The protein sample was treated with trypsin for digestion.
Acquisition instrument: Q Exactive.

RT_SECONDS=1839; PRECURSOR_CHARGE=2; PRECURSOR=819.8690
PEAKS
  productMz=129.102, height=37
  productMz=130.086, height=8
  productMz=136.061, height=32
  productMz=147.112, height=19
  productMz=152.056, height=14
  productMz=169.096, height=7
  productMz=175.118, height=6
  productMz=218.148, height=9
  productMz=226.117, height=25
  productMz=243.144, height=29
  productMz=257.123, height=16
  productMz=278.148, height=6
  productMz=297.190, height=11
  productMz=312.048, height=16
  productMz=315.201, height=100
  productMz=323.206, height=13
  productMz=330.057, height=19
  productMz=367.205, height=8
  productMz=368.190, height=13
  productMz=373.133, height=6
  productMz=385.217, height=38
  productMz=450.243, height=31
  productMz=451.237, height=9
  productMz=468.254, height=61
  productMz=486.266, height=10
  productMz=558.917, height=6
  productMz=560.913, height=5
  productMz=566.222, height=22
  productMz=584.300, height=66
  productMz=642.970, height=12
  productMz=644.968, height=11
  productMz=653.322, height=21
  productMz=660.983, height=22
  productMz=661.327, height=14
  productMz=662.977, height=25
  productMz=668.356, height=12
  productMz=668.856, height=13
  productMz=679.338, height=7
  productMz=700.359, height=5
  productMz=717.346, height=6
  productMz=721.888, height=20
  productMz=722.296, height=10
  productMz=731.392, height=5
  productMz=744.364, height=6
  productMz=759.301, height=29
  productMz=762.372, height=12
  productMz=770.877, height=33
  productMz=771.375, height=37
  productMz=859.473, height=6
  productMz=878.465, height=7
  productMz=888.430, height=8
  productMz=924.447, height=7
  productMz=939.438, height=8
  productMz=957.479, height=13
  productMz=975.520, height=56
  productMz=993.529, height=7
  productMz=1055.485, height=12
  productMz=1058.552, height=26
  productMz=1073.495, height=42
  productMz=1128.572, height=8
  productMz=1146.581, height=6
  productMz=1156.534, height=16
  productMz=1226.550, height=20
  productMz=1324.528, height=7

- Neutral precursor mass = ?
  It is 1637.723 Da, since (m/z − 1.00728) × 2 gives that value.

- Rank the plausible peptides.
  AANKT(ph)PPKS(ph)PGDPAK - confident, 99%

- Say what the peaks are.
  - y1, 147.11
- y2, 218.15
- y3, 315.20
- y6, 584.30
- y10, 1073.50
- b3, 257.12
- b4, 385.22
- b8, 888.43
- b12, 1324.53
- y1-H2O, 129.10
- y1-NH3, 130.09
- y3-H2O, 297.19
- y7-H3PO4, 653.32
- y9-H3PO4, 878.47
- y10-H3PO4, 975.52
- y10-H2O, 1055.49
- y11-H3PO4, 1156.53
- b4-H2O, 367.21
- b4-NH3, 368.19
- b5-H3PO4, 468.25
- b12-H3PO4, 1226.55
- precursor-H3PO4++, 770.88
- int(PA), 169.10
- int(NK), 243.14
- int(PPK), 323.21
- precursor-H3PO4++ iso1, 771.38